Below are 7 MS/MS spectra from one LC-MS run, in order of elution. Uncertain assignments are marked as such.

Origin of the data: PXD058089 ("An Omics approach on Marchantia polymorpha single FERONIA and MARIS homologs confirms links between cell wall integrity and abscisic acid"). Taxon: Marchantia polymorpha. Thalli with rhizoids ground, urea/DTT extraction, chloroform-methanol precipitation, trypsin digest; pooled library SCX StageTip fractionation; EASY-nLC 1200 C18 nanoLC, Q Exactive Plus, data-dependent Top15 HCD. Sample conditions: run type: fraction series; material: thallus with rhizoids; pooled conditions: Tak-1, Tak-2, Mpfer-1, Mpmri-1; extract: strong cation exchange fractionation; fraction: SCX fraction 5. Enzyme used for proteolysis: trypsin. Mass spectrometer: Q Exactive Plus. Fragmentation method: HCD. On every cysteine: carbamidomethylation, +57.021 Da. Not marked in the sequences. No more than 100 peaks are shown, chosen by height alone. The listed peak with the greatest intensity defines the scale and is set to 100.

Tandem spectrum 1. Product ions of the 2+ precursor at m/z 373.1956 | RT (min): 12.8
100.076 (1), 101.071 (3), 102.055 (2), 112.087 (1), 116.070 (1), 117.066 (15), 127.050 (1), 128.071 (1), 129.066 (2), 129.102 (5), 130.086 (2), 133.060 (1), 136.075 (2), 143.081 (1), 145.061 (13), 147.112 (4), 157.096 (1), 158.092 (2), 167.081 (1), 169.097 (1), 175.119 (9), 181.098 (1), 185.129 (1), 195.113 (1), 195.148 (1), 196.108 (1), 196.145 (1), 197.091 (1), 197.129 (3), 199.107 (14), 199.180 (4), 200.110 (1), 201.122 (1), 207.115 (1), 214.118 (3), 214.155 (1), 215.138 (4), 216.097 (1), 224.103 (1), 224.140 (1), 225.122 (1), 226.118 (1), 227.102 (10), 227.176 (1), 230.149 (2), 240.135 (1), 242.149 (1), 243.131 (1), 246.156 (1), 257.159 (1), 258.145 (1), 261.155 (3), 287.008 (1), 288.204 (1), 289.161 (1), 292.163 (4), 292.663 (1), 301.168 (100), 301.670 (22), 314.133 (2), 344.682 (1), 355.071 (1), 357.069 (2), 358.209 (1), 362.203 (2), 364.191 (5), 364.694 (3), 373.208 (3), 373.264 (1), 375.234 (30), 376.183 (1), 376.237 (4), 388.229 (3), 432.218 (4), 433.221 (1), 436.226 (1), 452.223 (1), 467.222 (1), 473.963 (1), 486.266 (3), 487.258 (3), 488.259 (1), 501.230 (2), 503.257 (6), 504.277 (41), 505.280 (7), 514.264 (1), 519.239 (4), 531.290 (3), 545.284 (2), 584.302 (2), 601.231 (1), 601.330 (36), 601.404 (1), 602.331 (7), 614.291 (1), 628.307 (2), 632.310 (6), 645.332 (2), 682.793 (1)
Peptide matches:
1. GSPESIR | fairly high, 90%
Modifications: none
Calculated mass: 744.3766 Da
Matched intensity: 74%
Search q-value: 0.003
Peak annotations: 175.119: y1 | 288.204: y2 | 375.234: y3 | 504.277: y4 | 601.330: y5 | 301.168: y5(2+) | 344.682: y6(2+) | 145.061: b2 | 158.092: y1-17 | 358.209: y3-17 | 486.266: y4-18 | 584.302: y5-17 | 292.163: y5-18(2+) | 127.050: b2-18 | 224.103: b3-18 | 117.066: a2 | 214.118: a3 | 364.191: prec-18(2+) | 199.107: internal PE-28 | 201.122: internal SI | 227.102: internal PE | 314.133: internal SPE | 102.055: imm(E) | 112.087: imm(R-17) | 200.110: internal PE-28+i | 292.663: y5-18(2+)+i | 301.670: y5(2+)+i | 364.694: prec-18(2+)+i | 376.237: y3+i | 505.280: y4+i | 602.331: y5+i

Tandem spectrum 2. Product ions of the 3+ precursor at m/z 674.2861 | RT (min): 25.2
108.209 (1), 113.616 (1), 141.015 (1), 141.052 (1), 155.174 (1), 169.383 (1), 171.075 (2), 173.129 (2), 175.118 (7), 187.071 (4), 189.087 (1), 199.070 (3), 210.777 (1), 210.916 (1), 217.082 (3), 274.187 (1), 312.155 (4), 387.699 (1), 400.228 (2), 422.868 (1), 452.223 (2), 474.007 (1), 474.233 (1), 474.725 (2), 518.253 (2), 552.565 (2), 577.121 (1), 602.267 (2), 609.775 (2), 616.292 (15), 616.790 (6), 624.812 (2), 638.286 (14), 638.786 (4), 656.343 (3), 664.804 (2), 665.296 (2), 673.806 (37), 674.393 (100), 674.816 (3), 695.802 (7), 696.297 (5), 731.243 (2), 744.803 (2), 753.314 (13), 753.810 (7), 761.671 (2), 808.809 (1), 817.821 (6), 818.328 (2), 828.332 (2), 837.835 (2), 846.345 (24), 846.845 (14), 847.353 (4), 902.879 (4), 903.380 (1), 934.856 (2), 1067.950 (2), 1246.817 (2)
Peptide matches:
1. ESLGEDDGGEEEGRGTGGNR | high, 99%
Modifications: none
Calculated mass: 2019.8366 Da
Matched intensity: 39%
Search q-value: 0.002
Peak annotations: 175.118: y1 | 387.699: y8(2+) | 452.223: y9(2+) | 609.775: y12(2+) | 638.286: y13(2+) | 695.802: y14(2+) | 753.314: y15(2+) | 817.821: y16(2+) | 846.345: y17(2+) | 902.879: y18(2+) | 217.082: b2 | 744.803: y15-17(2+) | 837.835: y17-17(2+) | 199.070: b2-18 | 312.155: b3-18 | 189.087: a2 | 187.071: internal GE | 638.786: y13(2+)+i | 696.297: y14(2+)+i | 753.810: y15(2+)+i | 818.328: y16(2+)+i | 846.845: y17(2+)+i | 847.353: y17(2+)+2i | 903.380: y18(2+)+i

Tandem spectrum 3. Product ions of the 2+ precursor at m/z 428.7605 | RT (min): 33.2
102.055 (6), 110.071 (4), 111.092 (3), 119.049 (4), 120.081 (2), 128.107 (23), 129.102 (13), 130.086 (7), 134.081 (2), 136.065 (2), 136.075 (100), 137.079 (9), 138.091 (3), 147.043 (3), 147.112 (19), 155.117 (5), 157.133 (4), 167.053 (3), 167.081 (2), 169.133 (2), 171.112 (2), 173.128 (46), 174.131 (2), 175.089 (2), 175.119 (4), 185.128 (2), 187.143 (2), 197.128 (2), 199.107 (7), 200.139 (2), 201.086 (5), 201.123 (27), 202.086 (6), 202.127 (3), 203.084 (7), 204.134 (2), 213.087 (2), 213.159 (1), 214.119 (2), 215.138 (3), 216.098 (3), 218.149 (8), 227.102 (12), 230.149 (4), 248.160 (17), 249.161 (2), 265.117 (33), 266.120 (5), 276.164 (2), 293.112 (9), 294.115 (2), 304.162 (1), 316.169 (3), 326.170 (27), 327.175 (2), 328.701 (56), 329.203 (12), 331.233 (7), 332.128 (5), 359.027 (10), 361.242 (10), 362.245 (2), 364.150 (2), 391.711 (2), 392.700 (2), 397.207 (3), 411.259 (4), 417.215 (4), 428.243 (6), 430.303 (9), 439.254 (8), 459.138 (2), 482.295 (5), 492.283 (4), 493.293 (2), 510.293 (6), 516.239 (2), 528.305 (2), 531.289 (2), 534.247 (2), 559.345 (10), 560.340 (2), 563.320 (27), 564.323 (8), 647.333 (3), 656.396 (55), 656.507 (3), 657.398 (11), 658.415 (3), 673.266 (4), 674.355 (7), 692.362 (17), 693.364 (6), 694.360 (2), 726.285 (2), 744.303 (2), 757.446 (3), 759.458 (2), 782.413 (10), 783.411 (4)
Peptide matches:
1. VTPEVIAK | fairly high, 85%
2. anything else | very low, 15%
Modifications: none
Calculated mass: 855.5066 Da
Matched intensity: 40%
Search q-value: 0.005
Peak annotations: 147.112: y1 | 218.149: y2 | 331.233: y3 | 559.345: y5 | 656.396: y6 | 328.701: y6(2+) | 757.446: y7 | 201.123: b2 | 129.102: y1-18 | 130.086: y1-17 | 200.139: y2-18 | 173.128: a2 | 326.170: internal PEV | 439.254: internal PEVI | 510.293: internal PEVIA | 102.055: imm(E) | 174.131: a2+i | 202.127: b2+i | 327.175: internal PEV+i | 329.203: y6(2+)+i | 657.398: y6+i
Probable second peptide in the scan: YEAMLTK [z=2] - 248.160: y2 | 293.112: b2 | 361.242: y3 | 364.150: b3 | 492.283: y4 | 563.320: y5 | 692.362: y6

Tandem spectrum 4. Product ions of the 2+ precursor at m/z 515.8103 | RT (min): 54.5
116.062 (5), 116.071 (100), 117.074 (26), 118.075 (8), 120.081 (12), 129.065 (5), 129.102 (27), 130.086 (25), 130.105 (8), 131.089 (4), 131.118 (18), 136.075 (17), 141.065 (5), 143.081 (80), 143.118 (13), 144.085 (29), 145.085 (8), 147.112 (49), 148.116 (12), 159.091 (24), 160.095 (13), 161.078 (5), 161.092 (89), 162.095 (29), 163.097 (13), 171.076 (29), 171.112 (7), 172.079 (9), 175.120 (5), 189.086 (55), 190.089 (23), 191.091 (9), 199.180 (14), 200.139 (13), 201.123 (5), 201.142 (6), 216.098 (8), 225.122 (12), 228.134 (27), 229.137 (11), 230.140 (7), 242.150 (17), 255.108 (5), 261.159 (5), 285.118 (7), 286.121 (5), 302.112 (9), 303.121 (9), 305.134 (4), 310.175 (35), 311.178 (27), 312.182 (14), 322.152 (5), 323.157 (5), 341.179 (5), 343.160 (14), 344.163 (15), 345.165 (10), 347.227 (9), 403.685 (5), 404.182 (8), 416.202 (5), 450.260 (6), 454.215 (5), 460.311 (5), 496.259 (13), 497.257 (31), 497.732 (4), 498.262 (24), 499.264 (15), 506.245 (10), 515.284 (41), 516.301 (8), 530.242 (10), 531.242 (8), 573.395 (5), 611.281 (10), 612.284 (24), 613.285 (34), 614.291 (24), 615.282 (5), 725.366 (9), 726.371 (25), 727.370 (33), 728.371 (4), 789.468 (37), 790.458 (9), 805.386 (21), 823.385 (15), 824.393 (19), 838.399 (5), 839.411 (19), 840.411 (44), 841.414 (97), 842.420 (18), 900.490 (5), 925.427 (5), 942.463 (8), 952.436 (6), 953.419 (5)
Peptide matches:
1. LQSEILTVK | fairly high, 90%
Modifications: none
Calculated mass: 1029.6070 Da
Matched intensity: 13%
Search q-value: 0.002
Peak annotations: 147.112: y1 | 347.227: y3 | 460.311: y4 | 573.395: y5 | 789.468: y7 | 242.150: b2 | 129.102: y1-18 | 130.086: y1-17 | 900.490: y8-17 | 450.260: y8-18(2+) | 225.122: b2-17 | 130.105: y1-18+i | 131.089: y1-17+i | 148.116: y1+i

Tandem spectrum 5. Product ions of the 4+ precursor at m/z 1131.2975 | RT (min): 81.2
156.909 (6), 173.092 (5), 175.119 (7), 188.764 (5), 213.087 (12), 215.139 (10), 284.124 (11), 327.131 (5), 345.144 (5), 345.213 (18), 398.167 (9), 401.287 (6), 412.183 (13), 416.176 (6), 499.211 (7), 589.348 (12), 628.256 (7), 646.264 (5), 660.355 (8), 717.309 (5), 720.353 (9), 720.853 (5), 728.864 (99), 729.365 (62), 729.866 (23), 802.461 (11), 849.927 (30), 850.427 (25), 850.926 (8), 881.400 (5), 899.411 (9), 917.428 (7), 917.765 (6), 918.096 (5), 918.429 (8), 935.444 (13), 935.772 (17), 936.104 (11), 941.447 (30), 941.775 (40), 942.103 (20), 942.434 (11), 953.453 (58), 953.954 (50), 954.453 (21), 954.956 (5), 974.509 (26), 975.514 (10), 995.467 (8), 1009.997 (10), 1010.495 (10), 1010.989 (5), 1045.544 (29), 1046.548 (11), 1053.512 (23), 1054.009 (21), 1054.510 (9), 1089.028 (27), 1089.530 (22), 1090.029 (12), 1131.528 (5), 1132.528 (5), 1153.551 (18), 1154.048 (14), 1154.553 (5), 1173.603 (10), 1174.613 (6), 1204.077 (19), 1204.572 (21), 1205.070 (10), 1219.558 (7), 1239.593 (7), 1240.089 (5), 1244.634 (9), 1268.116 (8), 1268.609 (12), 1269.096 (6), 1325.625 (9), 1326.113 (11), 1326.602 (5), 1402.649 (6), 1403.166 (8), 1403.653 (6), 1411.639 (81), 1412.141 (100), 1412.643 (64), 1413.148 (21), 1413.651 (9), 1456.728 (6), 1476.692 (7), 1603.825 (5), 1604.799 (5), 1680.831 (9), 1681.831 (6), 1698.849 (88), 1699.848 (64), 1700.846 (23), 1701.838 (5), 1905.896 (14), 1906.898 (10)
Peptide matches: none found

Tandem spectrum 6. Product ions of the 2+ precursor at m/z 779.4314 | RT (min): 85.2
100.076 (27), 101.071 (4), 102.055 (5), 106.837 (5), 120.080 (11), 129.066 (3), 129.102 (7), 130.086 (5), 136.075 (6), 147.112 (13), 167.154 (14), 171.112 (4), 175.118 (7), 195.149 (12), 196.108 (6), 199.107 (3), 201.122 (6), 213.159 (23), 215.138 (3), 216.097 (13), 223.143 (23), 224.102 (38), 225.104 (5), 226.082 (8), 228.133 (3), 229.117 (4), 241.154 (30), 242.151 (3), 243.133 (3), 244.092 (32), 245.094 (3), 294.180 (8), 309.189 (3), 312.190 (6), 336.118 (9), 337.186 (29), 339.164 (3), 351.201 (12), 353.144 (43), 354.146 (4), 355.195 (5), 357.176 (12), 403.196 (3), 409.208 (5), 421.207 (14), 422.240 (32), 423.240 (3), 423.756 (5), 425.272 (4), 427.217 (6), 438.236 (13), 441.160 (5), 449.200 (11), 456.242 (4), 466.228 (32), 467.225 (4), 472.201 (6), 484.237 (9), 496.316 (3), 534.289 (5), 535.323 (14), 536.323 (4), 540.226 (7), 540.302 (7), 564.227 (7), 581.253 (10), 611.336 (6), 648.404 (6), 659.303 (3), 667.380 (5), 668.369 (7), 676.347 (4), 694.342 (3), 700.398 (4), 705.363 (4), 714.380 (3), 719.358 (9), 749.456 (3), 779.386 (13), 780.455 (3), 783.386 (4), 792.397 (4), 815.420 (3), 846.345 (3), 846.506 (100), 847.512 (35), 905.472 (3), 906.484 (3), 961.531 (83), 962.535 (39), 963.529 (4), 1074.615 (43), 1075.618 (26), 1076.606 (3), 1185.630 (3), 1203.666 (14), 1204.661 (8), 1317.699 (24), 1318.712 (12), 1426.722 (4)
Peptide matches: no confident match

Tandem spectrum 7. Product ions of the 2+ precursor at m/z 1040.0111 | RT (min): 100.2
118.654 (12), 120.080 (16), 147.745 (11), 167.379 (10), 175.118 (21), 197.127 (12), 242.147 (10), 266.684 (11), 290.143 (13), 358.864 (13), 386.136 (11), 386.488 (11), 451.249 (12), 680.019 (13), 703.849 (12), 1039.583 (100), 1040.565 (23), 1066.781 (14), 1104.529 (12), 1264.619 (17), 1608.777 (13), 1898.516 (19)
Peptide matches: none found